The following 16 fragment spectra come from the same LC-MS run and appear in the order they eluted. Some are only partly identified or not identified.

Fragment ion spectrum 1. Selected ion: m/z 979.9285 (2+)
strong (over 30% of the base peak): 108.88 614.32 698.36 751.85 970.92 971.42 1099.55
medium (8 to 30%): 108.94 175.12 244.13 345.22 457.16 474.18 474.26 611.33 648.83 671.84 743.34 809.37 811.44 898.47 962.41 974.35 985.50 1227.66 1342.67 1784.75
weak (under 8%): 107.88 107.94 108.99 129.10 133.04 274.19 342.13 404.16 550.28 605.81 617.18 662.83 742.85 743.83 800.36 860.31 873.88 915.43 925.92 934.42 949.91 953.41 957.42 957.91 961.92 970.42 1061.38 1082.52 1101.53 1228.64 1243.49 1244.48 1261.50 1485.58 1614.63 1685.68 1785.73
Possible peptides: no confident match

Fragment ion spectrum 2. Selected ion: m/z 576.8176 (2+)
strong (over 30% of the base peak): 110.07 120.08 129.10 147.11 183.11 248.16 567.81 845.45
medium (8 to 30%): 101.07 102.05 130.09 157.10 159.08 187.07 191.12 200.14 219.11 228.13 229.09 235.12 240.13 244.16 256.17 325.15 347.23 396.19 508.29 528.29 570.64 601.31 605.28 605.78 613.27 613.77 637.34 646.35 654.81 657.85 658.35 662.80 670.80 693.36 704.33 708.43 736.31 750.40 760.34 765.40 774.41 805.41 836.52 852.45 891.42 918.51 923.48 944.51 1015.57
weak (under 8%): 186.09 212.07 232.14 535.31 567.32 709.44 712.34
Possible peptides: {"DAEKTFIVTK at M+1": "highly likely, 85%"}
PTMs: none; Molecular formula: C52H86N12O17; Monoisotopic mass: 1150.6234 Da; Explained intensity: 38%; Residues the ladder does not order: D1-A2, T5-I7
Fragment ions: 147.11 = y1 +K, 248.16 = y2 +T, 347.23 = y3 +V, 708.43 = y6 +TFI, 836.52 = y7 +K, 187.07 = b2 +DA, 805.41 = b7, 129.10 = y1-H2O, 130.09 = y1-NH3, 159.08 = a2, 567.32 = prec-H2O++, 567.81 = prec-NH3++, 102.05 = E immonium, 120.08 = F immonium
Probably co-isolated: QVNALEQVAQEQNKK [z=3] - 228.13 = b2, 646.35 = y5, 774.41 = y6, 845.45 = y7, 944.51 = y8

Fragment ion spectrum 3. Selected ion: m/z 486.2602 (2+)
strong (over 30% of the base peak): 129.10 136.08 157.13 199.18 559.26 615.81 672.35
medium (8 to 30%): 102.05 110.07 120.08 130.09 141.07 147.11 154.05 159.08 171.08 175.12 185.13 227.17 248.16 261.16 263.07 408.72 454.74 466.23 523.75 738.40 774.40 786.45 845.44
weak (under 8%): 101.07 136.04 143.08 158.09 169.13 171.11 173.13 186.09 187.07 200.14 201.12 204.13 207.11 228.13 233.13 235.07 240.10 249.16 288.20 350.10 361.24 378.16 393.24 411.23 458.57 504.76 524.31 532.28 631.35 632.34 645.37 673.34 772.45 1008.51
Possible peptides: no reliable match

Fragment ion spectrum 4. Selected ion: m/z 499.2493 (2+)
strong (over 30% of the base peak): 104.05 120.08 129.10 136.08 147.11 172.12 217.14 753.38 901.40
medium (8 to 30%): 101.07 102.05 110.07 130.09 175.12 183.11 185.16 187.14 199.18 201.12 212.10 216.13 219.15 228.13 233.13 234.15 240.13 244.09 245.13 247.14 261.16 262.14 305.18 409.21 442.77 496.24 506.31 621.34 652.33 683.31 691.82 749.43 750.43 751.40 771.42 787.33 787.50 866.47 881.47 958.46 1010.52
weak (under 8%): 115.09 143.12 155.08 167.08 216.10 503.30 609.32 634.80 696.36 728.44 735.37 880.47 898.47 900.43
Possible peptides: {"MLGSLSFDK": "highly likely, 90%"}
PTMs: none; Molecular formula: C44H72N10O14S; Monoisotopic mass: 996.4950 Da; Explained intensity: 46%; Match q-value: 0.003; Residues the ladder does not order: none
Fragment ions: 147.11 = y1 +K, 262.14 = y2 +D, 409.21 = y3 +F, 496.24 = y4 +S, 609.32 = y5 +L, 696.36 = y6 +S, 753.38 = y7 +G, 866.47 = y8 +L, 245.13 = b2 +ML, 129.10 = y1-H2O, 130.09 = y1-NH3, 735.37 = y7-H2O, 217.14 = a2, 104.05 = M immonium, 120.08 = F immonium
Probably co-isolated: INEEEMKDAFLR [z=3] - 175.12 = y1, 228.13 = b2, 506.31 = y4, 621.34 = y5, 749.43 = y6, 880.47 = y7

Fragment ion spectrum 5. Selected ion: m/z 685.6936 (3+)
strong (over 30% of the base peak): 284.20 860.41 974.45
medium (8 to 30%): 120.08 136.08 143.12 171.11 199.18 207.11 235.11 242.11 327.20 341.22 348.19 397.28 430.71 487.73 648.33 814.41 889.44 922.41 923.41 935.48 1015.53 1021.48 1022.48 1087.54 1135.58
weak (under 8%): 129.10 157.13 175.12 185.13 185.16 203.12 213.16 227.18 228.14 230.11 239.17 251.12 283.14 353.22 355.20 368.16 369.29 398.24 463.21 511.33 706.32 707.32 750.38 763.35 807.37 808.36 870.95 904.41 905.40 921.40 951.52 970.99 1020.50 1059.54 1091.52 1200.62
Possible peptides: unassigned
A peptide near this m/z would explain some peaks: AVLINPDGSLTDR [z=2] - 171.11 = b2, 175.12 = y1, 284.20 = b3, 397.28 = b4, 511.33 = b5, 648.33 = y6, 763.35 = y7, 860.41 = y8, 974.45 = y9, 1087.54 = y10, 1200.62 = y11

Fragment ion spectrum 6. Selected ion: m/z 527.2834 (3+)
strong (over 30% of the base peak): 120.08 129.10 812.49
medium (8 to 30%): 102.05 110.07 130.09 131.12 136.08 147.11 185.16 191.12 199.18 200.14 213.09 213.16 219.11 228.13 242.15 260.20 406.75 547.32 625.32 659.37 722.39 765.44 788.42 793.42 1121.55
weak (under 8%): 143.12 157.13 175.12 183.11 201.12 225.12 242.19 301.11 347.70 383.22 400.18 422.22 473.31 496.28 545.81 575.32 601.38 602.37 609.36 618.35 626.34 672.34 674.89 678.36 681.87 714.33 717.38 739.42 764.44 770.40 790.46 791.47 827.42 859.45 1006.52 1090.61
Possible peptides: {"FALKNFAEGENVIK": "highly likely, 90%"}
PTMs: none; Molecular formula: C73H114N18O21; Monoisotopic mass: 1578.8406 Da; Explained intensity: 43%; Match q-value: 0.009; Residues the ladder does not order: F1-A2, L3-N5, G9-E10, N11-V12
Fragment ions: 147.11 = y1 +K, 260.20 = y2 +I, 473.31 = y4 +NV, 659.37 = y6 +GE, 788.42 = y7 +E, 859.45 = y8 +A, 1006.52 = y9 +F, 219.11 = b2 +FA, 129.10 = y1-H2O, 130.09 = y1-NH3, 242.19 = y2-H2O, 770.40 = y7-H2O, 191.12 = a2, 301.11 = int GEN, 400.18 = int GENV, 102.05 = E immonium, 120.08 = F immonium

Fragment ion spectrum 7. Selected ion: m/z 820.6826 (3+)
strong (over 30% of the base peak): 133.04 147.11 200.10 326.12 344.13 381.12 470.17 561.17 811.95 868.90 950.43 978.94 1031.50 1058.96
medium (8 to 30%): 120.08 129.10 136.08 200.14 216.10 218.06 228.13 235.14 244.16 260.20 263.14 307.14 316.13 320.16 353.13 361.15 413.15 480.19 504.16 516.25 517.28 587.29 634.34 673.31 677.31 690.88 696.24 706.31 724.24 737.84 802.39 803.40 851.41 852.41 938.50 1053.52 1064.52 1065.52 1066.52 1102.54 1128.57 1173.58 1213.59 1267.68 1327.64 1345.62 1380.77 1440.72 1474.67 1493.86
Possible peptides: unknown

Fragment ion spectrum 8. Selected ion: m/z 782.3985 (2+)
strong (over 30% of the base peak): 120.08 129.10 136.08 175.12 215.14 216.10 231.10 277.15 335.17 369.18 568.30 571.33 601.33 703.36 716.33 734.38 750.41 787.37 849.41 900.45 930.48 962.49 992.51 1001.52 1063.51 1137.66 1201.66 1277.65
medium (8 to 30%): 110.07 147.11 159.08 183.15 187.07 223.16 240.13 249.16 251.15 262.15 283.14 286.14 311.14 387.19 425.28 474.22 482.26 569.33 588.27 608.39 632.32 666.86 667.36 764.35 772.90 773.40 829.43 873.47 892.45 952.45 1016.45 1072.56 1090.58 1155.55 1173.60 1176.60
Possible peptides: unidentified
A peptide near this m/z would explain some peaks: DAVTLYLAQNPDSR [z=2] - 175.12 = y1, 187.07 = b2, 262.15 = y2, 286.14 = b3, 387.19 = b4, 588.27 = y5, 716.33 = y6, 787.37 = y7, 900.45 = y8, 1063.51 = y9, 1176.60 = y10, 1277.65 = y11

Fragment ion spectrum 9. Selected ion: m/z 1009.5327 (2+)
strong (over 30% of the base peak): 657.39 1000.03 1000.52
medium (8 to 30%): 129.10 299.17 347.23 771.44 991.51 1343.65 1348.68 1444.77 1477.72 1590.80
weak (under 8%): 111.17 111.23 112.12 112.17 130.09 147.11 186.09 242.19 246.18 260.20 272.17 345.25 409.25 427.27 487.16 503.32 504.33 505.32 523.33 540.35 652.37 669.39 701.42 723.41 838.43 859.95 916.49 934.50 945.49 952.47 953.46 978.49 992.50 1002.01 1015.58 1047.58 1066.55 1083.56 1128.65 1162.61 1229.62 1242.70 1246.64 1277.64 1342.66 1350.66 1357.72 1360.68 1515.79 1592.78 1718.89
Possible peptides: no reliable match
A peptide near this m/z would explain some peaks: EGGNM[Oxidation]ASDNLSNLNELVVK [z=2] - 147.11 = y1, 246.18 = y2, 345.25 = y3, 701.42 = y6, 1015.58 = y9, 1128.65 = y10, 1242.70 = y11, 1357.72 = y12, 1444.77 = y13

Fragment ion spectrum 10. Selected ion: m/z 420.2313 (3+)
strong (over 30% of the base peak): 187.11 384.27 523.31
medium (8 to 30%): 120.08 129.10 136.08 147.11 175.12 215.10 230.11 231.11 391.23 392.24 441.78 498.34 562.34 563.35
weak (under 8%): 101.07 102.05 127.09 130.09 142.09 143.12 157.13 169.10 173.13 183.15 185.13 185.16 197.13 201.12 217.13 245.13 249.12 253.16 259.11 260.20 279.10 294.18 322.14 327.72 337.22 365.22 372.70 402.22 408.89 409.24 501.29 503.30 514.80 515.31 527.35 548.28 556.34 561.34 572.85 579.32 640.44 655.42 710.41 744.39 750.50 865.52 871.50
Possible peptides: unidentified

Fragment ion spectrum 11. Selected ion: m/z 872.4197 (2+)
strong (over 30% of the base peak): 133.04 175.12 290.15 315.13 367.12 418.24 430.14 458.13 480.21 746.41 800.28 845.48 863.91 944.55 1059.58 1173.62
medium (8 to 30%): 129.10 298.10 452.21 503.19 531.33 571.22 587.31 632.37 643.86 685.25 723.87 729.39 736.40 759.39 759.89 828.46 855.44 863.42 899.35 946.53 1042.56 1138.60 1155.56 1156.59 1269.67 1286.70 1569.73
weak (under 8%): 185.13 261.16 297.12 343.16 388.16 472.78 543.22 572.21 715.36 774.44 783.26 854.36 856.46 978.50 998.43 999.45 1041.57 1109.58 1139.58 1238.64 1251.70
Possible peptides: unidentified

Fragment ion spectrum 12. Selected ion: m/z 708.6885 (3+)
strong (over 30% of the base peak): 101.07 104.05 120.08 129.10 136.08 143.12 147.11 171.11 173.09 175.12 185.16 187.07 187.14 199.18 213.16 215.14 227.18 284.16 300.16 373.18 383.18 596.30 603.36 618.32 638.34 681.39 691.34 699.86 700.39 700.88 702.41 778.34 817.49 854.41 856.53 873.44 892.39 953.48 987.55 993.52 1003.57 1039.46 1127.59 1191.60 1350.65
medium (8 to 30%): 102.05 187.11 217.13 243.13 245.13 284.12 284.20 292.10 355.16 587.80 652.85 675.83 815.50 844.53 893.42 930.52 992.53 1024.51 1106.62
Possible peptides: no confident match

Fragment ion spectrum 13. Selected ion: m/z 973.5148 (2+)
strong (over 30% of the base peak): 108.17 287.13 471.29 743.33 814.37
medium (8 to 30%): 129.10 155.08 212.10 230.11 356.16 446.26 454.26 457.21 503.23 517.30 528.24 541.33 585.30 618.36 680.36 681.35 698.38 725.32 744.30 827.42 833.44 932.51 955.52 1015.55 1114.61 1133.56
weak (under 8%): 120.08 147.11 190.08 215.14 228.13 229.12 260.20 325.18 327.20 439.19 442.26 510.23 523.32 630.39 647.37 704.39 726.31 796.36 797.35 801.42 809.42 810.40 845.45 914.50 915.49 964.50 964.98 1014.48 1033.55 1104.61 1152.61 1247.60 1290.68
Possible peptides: no peptide assigned
A peptide near this m/z would explain some peaks: TLINVYEVTVAPNSGTPGN [z=2] - 190.08 = y2, 215.14 = b2, 287.13 = y3, 442.26 = b4, 541.33 = b5, 743.33 = y8, 814.37 = y9, 833.44 = b7, 932.51 = b8, 1014.48 = y11

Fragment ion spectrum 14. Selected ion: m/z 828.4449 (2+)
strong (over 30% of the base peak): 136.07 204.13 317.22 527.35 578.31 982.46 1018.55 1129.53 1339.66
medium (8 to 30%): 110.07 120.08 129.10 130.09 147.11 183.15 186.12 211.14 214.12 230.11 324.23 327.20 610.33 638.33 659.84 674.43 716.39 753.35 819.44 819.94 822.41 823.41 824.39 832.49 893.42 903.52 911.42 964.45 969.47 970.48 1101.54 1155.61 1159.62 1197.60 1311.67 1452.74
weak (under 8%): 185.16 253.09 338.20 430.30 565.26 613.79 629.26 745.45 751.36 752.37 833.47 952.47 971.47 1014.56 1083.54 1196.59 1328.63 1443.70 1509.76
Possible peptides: unassigned

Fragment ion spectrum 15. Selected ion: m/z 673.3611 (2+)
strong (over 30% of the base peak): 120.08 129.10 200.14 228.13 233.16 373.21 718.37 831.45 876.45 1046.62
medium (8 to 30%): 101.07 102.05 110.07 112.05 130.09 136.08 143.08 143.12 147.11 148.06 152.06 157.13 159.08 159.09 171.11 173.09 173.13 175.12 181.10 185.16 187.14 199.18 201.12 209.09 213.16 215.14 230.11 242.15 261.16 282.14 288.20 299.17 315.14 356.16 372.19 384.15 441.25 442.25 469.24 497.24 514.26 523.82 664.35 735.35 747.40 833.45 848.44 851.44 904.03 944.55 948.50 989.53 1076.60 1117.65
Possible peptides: unknown

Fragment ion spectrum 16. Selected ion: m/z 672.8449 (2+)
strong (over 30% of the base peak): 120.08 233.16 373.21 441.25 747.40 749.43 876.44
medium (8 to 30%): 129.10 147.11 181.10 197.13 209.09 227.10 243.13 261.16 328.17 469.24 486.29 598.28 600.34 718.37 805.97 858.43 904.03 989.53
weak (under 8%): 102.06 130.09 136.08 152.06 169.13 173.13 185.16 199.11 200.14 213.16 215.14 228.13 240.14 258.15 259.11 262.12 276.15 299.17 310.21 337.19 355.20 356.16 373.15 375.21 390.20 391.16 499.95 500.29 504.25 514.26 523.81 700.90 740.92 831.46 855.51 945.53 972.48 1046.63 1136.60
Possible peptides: {"SIGPGGYPPDKEK": "less likely, 25%"}
Fragment ions: 147.11 = y1 +K, 276.15 = y2 +E, 876.44 = y7, 258.15 = b3 +SIG, 355.20 = b4 +P, 469.24 = b6 +GG, 129.10 = y1-H2O, 130.09 = y1-NH3, 858.43 = y7-H2O, 972.48 = y9-H2O, 240.14 = b3-H2O, 337.19 = b4-H2O, 173.13 = a2, 441.25 = a6, 102.06 = E immonium, 136.08 = Y immonium

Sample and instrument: The sample was digested using trypsin. How were the spectra acquired? On Orbitrap Exploris 480, using HCD.